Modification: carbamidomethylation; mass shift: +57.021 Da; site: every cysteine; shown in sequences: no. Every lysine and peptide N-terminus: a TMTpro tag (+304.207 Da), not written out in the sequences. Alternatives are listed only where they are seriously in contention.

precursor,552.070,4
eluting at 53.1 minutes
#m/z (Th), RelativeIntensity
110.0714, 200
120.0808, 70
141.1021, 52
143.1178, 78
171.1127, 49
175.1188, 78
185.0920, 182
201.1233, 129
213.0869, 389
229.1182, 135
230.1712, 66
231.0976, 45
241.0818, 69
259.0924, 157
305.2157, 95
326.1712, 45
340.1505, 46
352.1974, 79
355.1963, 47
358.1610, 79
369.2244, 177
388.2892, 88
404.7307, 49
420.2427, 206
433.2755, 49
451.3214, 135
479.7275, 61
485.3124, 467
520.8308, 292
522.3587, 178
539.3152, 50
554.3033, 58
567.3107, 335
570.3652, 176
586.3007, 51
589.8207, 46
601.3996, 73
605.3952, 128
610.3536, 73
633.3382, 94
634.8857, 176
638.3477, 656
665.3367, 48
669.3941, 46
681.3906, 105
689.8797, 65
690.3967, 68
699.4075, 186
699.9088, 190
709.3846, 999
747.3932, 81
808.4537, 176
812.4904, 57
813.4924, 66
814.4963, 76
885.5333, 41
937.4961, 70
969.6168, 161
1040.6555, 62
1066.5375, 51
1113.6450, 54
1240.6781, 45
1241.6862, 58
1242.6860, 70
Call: DFAAVEEVAPAKPPR 99%
Modifications: only the fixed ones; Theoretical neutral mass: 2204.2450 Da; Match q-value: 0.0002; Protein match: WD repeat-containing protein 44 (WDR44, Q5JSH3); Location: 202-216; Species: Homo sapiens; Residues the ladder does not order: P10-K12
Fragment annotation: 120.08 = immonium F, 143.12 = int(AV-28), 171.11 = int(AV), 175.12 = y1, 201.12 = int(VE-28), 229.12 = int(VE), 231.10 = int(EE-28), 241.08 = int(EE-18), 259.09 = int(EE), 305.22 = cleaved tag, 340.15 = int(VEE-18), 352.20 = y3-17, 358.16 = int(VEE), 369.22 = y3, 420.24 = b1, 485.31 = y6(2+), 520.83 = y7(2+), 539.32 = a2, 567.31 = b2, 570.37 = y8(2+), 601.40 = int(PAK), 610.35 = a3, 634.89 = y9(2+), 638.35 = b3, 681.39 = a4, 690.40 = y10-18(2+), 699.41 = y10(2+), 699.91 = y10(2+) M+1, 709.38 = b4, 808.45 = b5, 937.50 = b6, 969.62 = y6, 1040.66 = y7, 1066.54 = b7

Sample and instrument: Species: Homo sapiens. The digestion used trypsin. Fragmentation was carried out by HCD.